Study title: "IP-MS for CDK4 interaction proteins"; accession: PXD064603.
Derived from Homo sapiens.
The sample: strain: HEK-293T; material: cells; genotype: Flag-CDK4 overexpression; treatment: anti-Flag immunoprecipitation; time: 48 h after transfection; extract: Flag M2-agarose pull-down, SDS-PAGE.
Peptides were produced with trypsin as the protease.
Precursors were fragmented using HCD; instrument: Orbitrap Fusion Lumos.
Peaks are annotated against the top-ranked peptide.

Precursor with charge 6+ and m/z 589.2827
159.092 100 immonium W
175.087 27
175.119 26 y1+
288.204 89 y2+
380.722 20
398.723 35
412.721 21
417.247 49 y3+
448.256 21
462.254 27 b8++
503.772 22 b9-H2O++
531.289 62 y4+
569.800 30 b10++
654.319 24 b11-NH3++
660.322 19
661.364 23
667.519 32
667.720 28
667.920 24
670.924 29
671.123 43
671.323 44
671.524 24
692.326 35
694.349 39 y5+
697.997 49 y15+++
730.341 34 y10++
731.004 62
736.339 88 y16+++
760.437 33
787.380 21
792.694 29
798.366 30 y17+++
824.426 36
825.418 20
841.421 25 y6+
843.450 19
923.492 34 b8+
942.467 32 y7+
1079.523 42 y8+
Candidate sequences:
- YPIEHGIITNWDDM[Oxidation]EKIWH[Carbamidomethyl]HTFYNELR	speculative
- [Carbamidomethyl]-YPIEHGIITNWDDM[Oxidation]EKIWHHTFYNELR	speculative
- YPIEHGIITNWD[Carbamidomethyl]DM[Oxidation]EKIWHHTFYNELR	speculative
- YPIEHGIITNWDD[Carbamidomethyl]M[Oxidation]EKIWHHTFYNELR	speculative
Neutral mass: 3529.653 Da